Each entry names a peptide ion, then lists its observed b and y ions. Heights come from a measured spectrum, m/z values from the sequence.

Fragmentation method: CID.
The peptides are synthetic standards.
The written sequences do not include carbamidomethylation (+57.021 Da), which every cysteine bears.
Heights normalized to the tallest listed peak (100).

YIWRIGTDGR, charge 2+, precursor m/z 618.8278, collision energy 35
232.140	47.0 [y2]
463.234	1.0 [b3]
480.754	2.0 [y8++]
505.237	6.0 [y5]
537.296	1.0 [y9++]
732.419	2.0 [b5]
789.441	1.0 [b6]
1005.515	100.0 [b8]
1062.537	2.0 [b9]

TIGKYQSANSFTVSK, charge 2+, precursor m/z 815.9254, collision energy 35
234.145	2.0 [y2]
333.213	4.0 [y3]
400.255	5.0 [b4]
434.261	7.0 [y4]
534.770	2.0 [y10++]
563.319	17.0 [b5]
581.329	5.0 [y5]
599.299	2.0 [b11++]
616.301	3.0 [y11++]
649.822	4.0 [b12++]
668.361	14.0 [y6]
680.349	16.0 [y12++]
691.377	14.0 [b6]
708.859	100.0 [y13++]
742.873	5.0 [b14++]
765.402	7.0 [y14++]
778.409	7.0 [b7]
782.404	17.0 [y7]
849.446	4.0 [b8]
853.441	10.0 [y8]
940.473	38.0 [y9]
963.489	4.0 [b9]
1050.521	7.0 [b10]
1068.532	31.0 [y10]
1197.590	6.0 [b11]
1231.595	62.0 [y11]
1298.638	4.0 [b12]
1397.706	10.0 [b13]
1416.712	8.0 [y13]
1484.738	2.0 [b14]

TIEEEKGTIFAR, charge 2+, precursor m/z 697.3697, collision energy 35
215.139	5.0 [b2]
246.156	3.0 [y2]
344.182	6.0 [b3]
393.224	15.0 [y3]
394.195	2.0 [b7++]
396.740	5.0 [y7++]
444.719	1.0 [b8++]
461.261	6.0 [y8++]
473.224	9.0 [b4]
501.261	3.0 [b9++]
506.309	11.0 [y4]
525.783	8.0 [y9++]
590.304	65.0 [y10++]
602.267	9.0 [b5]
607.356	12.0 [y5]
610.314	2.0 [b11++]
646.846	13.0 [y11++]
664.378	100.0 [y6]
730.362	3.0 [b6]
787.383	4.0 [b7]
792.473	43.0 [y7]
888.431	3.0 [b8]
921.515	32.0 [y8]
1001.515	7.0 [b9]
1050.558	22.0 [y9]
1148.583	3.0 [b10]
1179.600	27.0 [y10]
1219.620	3.0 [b11]

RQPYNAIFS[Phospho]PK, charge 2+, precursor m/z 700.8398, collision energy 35
244.166	39.0 [y2]
285.167	24.0 [b2]
330.167	4.0 [b5++]
365.685	3.0 [b6++]
371.680	5.0 [y6++]
382.220	2.0 [b3]
411.164	24.0 [y3]
422.227	3.0 [b7++]
428.702	4.0 [y7++]
510.234	12.0 [y8++]
545.283	15.0 [b4]
558.232	24.0 [y4]
579.261	36.0 [b9++]
622.789	5.0 [y10++]
627.787	8.0 [b10++]
659.326	23.0 [b5]
671.316	24.0 [y5]
730.363	32.0 [b6]
742.354	13.0 [y6]
843.447	100.0 [b7]
856.396	11.0 [y7]
990.516	56.0 [b8]
1019.460	9.0 [y8]
1116.513	29.0 [y9]
1157.514	3.0 [b9]
1244.571	4.0 [y10]
1254.567	2.0 [b10]

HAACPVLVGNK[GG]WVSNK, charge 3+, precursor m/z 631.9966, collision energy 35
209.103	15.0 [b2]
220.589	1.0 [b4++]
261.156	16.0 [y2]
269.116	15.0 [b5++]
280.140	4.0 [b3]
318.650	28.0 [b6++]
348.188	75.0 [y3]
375.192	28.0 [b7++]
424.726	21.0 [b8++]
438.240	13.0 [y6++]
440.171	54.0 [b4]
447.256	57.0 [y4]
453.237	7.0 [b9++]
495.262	15.0 [y7++]
510.258	16.0 [b10++]
523.773	74.0 [y8++]
537.224	9.0 [b5]
573.307	70.0 [y9++]
636.292	40.0 [b6]
679.383	2.0 [y11++]
724.367	10.0 [b12++]
727.909	19.0 [y12++]
749.376	100.0 [b7]
773.901	78.0 [b13++]
807.925	23.0 [y13++]
817.417	27.0 [b14++]
843.443	29.0 [y14++]
848.445	90.0 [b8]
874.438	14.0 [b15++]
875.473	25.0 [y6]
878.962	23.0 [y15++]
905.466	12.0 [b9]
989.516	16.0 [y7]
1019.509	11.0 [b10]
1046.538	70.0 [y8]
1145.606	27.0 [y9]
1258.690	8.0 [y10]

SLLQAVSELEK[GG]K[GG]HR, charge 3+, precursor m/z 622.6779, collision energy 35
201.123	10.0 [b2]
312.178	1.0 [y2]
314.207	9.0 [b3]
398.730	1.0 [y4++]
442.266	3.0 [b4]
463.252	1.0 [y5++]
513.303	7.0 [b5]
519.794	3.0 [y6++]
554.316	1.0 [y3]
584.315	9.0 [y7++]
612.372	3.0 [b6]
627.831	3.0 [y8++]
677.365	26.0 [y9++]
699.404	1.0 [b7]
712.884	90.0 [y10++]
776.913	65.0 [y11++]
777.928	53.0 [b12++]
796.454	1.0 [y4]
833.455	100.0 [y12++]
846.457	2.0 [b13++]

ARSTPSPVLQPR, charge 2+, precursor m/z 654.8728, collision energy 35
228.146	9.2 [b2]
272.172	13.8 [y2]
315.178	6.2 [b3]
349.185	3.1 [b7++]
355.221	7.7 [y6++]
398.737	4.6 [y7++]
400.230	7.7 [y3]
416.225	10.8 [b4]
447.264	4.6 [y8++]
455.261	4.6 [b9++]
497.788	3.1 [y9++]
513.278	12.3 [b5]
519.291	1.5 [b10++]
600.310	12.3 [b6]
612.383	4.6 [y5]
619.354	7.7 [y11++]
709.436	36.9 [y6]
796.468	38.5 [y7]
893.520	100.0 [y8]
909.515	26.1 [b9]
994.568	24.6 [y9]
1037.574	64.6 [b10]
1081.600	55.4 [y10]
1134.627	4.6 [b11]

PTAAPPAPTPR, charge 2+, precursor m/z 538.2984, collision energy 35
175.119	1.0 [y1]
199.108	8.0 [b2]
270.145	11.0 [b3]
271.158	1.0 [y5++]
272.172	2.0 [y2]
319.685	1.0 [y6++]
341.182	38.0 [b4]
368.211	38.0 [y7++]
438.235	5.0 [b5]
439.248	1.0 [y9++]
470.272	5.0 [y4]
489.772	2.0 [y10++]
606.325	3.0 [b7]
638.362	8.0 [y6]
735.415	100.0 [y7]
804.425	1.0 [b9]
806.452	6.0 [y8]
877.489	10.0 [y9]
978.537	7.0 [y10]

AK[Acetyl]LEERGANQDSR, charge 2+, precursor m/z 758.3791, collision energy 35
242.150	2.0 [b2]
262.151	45.0 [y2]
355.234	2.0 [b3]
377.178	1.0 [y3]
452.223	5.0 [y8++]
484.277	1.0 [b4]
505.237	1.0 [y4]
516.745	6.0 [y9++]
613.319	1.0 [b5]
619.279	2.0 [y5]
637.808	2.0 [y11++]
690.317	2.0 [y6]
722.861	2.0 [y12++]
747.338	9.0 [y7]
769.420	3.0 [b6]
897.479	4.0 [b8]
903.439	2.0 [y8]
1011.522	2.0 [b9]
1139.580	3.0 [b10]
1254.607	100.0 [b11]
1341.639	3.0 [b12]

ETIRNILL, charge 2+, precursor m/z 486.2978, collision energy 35
231.098	1.0 [b2]
245.186	31.0 [y2]
364.208	25.0 [b6++]
371.253	1.0 [y6++]
420.751	100.0 [b7++]
472.313	3.0 [y4]
500.283	3.0 [b4]
614.326	3.0 [b5]
628.414	4.0 [y5]
727.410	42.0 [b6]
741.498	4.0 [y6]
840.494	32.0 [b7]

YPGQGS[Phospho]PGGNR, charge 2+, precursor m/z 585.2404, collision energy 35
175.119	4.0 [y1]
261.123	7.0 [b2]
289.162	3.0 [y2]
318.145	3.0 [b3]
346.183	4.0 [y3]
403.205	2.0 [y4]
426.672	1.0 [y8++]
446.203	22.0 [b4]
455.182	66.0 [y9++]
500.258	100.0 [y5]
503.225	2.0 [b5]
503.709	54.0 [y10++]
667.256	4.0 [y6]
670.223	8.0 [b6]
724.277	19.0 [y7]
824.297	4.0 [b8]
881.319	1.0 [b9]
909.357	17.0 [y9]
995.362	4.0 [b10]

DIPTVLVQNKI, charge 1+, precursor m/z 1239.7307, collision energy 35
374.240	2.0 [y3]
427.219	1.0 [b4]
502.298	11.0 [y4]
526.287	8.0 [b5]
601.367	16.0 [y5]
639.371	19.0 [b6]
714.451	25.0 [y6]
738.440	24.0 [b7]
813.519	10.0 [y7]
866.498	8.0 [b8]
914.567	2.0 [y8]
980.541	18.0 [b9]
1011.620	100.0 [y9]
1108.636	27.0 [b10]
1124.704	63.0 [y10]

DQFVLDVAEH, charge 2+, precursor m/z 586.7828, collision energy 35
244.093	34.0 [b2]
285.119	3.0 [y2]
342.172	4.0 [y6++]
356.156	18.0 [y3]
391.161	40.0 [b3]
391.706	7.0 [y7++]
455.225	16.0 [y4]
465.240	4.0 [y8++]
490.230	47.0 [b4]
529.269	4.0 [y9++]
570.252	48.0 [y5]
603.314	25.0 [b5]
683.336	100.0 [y6]
718.341	7.0 [b6]
782.404	57.0 [y7]
817.409	11.0 [b7]
888.446	5.0 [b8]
929.473	78.0 [y8]
1017.489	2.0 [b9]

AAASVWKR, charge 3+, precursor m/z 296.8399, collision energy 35
143.081	22.2 [b2]
338.200	8.9 [y5++]
373.719	80.0 [y6++]
400.219	2.2 [b5]
409.238	100.0 [y7++]
489.293	1.1 [y3]